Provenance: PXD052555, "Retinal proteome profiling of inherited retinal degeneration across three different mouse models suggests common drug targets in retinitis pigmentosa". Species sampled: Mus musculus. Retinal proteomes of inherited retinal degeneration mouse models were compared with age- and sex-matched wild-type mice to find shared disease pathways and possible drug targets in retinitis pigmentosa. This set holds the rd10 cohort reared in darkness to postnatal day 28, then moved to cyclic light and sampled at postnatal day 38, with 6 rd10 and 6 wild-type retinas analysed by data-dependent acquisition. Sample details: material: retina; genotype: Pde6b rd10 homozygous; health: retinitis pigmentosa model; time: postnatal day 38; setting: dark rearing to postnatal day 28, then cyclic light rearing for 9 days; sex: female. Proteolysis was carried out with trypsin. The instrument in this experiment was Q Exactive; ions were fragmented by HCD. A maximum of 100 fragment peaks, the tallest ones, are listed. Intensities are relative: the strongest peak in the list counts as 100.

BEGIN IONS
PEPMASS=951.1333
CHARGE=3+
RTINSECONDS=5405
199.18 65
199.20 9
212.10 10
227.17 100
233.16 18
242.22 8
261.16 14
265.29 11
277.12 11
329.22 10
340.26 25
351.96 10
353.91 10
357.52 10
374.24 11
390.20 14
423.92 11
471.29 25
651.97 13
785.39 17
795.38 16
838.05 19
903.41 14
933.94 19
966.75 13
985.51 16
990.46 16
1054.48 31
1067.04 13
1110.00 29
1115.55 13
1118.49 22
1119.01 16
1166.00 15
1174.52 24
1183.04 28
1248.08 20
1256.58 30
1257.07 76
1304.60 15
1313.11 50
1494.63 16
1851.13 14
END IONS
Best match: IIIFEQENFQGHSH[+57.0215]ELSGPC[+57.0215]PNLK
Conf.: 20%
Runners-up: IIIFEQENFQGH[+57.0215]SHELSGPC[+57.0215]PNLK (15%); something unlisted (65%)
Positional isomers that this scan does not fully resolve.
Identified fragments under the best match:
374.24: y3
471.29: y4
785.39: y7
985.51: y9
795.38: y14^2
1054.48: y18^2
1118.49: y19^2
1183.04: y20^2
1256.58: y21^2
1313.11: y22^2
227.17: b2
340.26: b3
933.94: b15^2
1110.00: y19-17^2
1174.52: y20-17^2
1304.60: y22-17^2
199.18: a2
212.10: internal PN
233.16: internal IF-28
261.16: internal IF
277.12: internal FE
390.20: internal IFE
1257.07: y21^2+i